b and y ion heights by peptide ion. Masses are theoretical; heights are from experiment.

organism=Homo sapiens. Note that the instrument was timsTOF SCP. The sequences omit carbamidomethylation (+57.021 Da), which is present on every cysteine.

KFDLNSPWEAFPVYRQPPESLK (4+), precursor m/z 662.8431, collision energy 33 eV
260.197 | 300 y2
353.182 | 540 b6²⁺
391.198 | 459 b3
401.708 | 792 b7²⁺
477.772 | 562 y8²⁺
494.748 | 470 b8²⁺
504.282 | 453 b4
559.269 | 999 b9²⁺
559.304 | 617 y9²⁺
594.788 | 622 b10²⁺
608.838 | 508 y10²⁺
618.325 | 644 b5
657.364 | 874 y11²⁺
705.357 | 475 b6
766.383 | 513 b13²⁺
766.417 | 486 y13²⁺
802.409 | 268 b7
830.938 | 535 y14²⁺
923.978 | 437 y15²⁺
988.489 | 126 b8
1188.568 | 590 b10
1313.721 | 224 y11

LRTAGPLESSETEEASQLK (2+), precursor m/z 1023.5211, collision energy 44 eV
371.240 | 821 b3
388.255 | 712 y3
475.287 | 999 y4
499.299 | 999 b5
546.325 | 554 y5
925.510 | 376 b9
1034.500 | 742 y9

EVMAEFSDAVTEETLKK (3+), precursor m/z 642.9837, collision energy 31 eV
229.118 | 218 b2
275.208 | 259 y2
360.159 | 239 b3
374.216 | 300 y6²⁺
388.292 | 174 y3
424.740 | 371 y7²⁺
489.340 | 307 y4
509.793 | 256 y9²⁺
560.238 | 197 b5
567.306 | 342 y10²⁺
610.822 | 613 y11²⁺
618.382 | 212 y5
684.356 | 616 y12²⁺
707.307 | 171 b6
747.425 | 265 y6
748.878 | 710 y13²⁺
784.396 | 999 y14²⁺
848.472 | 362 y7
849.916 | 262 y15²⁺
947.541 | 245 y8
1018.578 | 68 y9
1133.605 | 271 y10
1220.637 | 168 y11
1367.705 | 136 y12

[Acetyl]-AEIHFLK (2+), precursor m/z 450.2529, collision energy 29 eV
243.098 | 297 b2
356.182 | 999 b3
493.241 | 437 b4
544.324 | 834 y4
657.408 | 311 y5
753.393 | 394 b6
786.451 | 90 y6

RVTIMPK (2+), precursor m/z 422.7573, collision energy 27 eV
244.166 | 525 y2
256.177 | 236 b2
357.224 | 364 b3
375.206 | 416 y3
470.309 | 926 b4
488.290 | 87 y4
589.338 | 148 y5
601.349 | 999 b5
688.406 | 95 y6
698.402 | 124 b6

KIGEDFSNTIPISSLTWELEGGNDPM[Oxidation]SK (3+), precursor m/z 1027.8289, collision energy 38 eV
478.233 | 589 y4
553.280 | 999 b10²⁺
593.260 | 527 y5
689.801 | 852 y12²⁺
690.346 | 837 b6
701.864 | 550 b13²⁺
707.303 | 805 y6
764.324 | 472 y7
796.867 | 194 y14²⁺
821.346 | 713 y8
852.446 | 891 b16²⁺
945.486 | 465 b17²⁺
950.388 | 612 y9
988.967 | 720 y18²⁺
992.468 | 287 b9
1063.472 | 906 y10
1066.549 | 728 b19²⁺
1096.033 | 658 y20²⁺
1105.552 | 782 b10
1131.070 | 480 b20²⁺
1188.092 | 953 b22²⁺
1192.515 | 163 y11
1245.113 | 503 b23²⁺
1315.689 | 767 b12
1378.594 | 619 y12

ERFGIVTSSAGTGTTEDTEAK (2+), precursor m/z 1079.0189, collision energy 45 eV
448.240 | 435 y4
692.310 | 285 y6
702.393 | 999 b6
793.357 | 324 y7
890.473 | 376 b8

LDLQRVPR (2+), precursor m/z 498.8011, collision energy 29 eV
272.172 | 884 y2
342.202 | 999 b3
371.240 | 676 y3
470.261 | 244 b4
626.362 | 712 b5

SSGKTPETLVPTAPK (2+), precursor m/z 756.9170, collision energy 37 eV
244.166 | 588 y2
360.188 | 999 b4
461.235 | 536 b5
513.303 | 999 y5
612.372 | 478 y6
725.456 | 500 y7
1000.531 | 617 b10
1052.599 | 250 y10
1153.646 | 602 y11

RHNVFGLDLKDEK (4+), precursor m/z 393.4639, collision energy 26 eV
254.143 | 696 b4²⁺
276.155 | 154 y2
294.167 | 273 b2
316.684 | 397 y5²⁺
356.188 | 504 b6²⁺
391.182 | 363 y3
408.210 | 999 b3
412.730 | 363 b7²⁺
430.740 | 324 y7²⁺
470.243 | 717 b8²⁺
507.279 | 683 b4
519.277 | 260 y4
632.361 | 367 y5
654.347 | 81 b5
711.369 | 431 b6
747.388 | 290 y6
860.472 | 367 y7
917.494 | 546 y8
939.480 | 235 b8

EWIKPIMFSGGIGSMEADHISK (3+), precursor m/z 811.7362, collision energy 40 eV
234.145 | 563 y2
316.129 | 692 b2
347.229 | 532 y3
429.213 | 448 b3
449.746 | 737 b7²⁺
465.721 | 781 y8²⁺
484.288 | 999 y4
509.237 | 487 y9²⁺
537.748 | 640 y10²⁺
594.290 | 711 y11²⁺
595.307 | 493 b10²⁺
599.315 | 461 y5
623.818 | 314 b11²⁺
651.311 | 474 y13²⁺
654.361 | 672 b5
670.352 | 749 y6
694.827 | 737 y14²⁺
767.445 | 628 b6
768.362 | 538 y15²⁺
799.394 | 346 y7
898.486 | 429 b7
930.435 | 884 y8
938.950 | 429 y18²⁺
1002.998 | 320 y19²⁺
1017.467 | 166 y9
1045.554 | 218 b8
1074.488 | 659 y10
1132.586 | 423 b9
1187.573 | 199 y11
1244.594 | 423 y12
1246.629 | 243 b11
1359.713 | 455 b12

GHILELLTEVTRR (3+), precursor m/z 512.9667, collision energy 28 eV
266.172 | 112 y4²⁺
308.172 | 793 b3
381.217 | 976 y6²⁺
421.256 | 317 b4
494.301 | 558 y8²⁺
531.336 | 546 y4
550.298 | 946 b5
558.822 | 535 y9²⁺
615.364 | 546 y10²⁺
660.379 | 400 y5
663.382 | 311 b6
671.906 | 999 y11²⁺
761.426 | 294 y6
987.595 | 300 y8

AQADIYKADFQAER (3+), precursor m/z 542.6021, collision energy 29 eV
375.199 | 366 y3
482.746 | 544 y8²⁺
503.257 | 520 y4
564.278 | 999 y9²⁺
620.820 | 877 y10²⁺
650.326 | 267 y5
678.333 | 708 y11²⁺
713.852 | 394 y12²⁺
765.353 | 244 y6
777.881 | 469 y13²⁺
836.390 | 642 y7
964.485 | 385 y8
1127.548 | 220 y9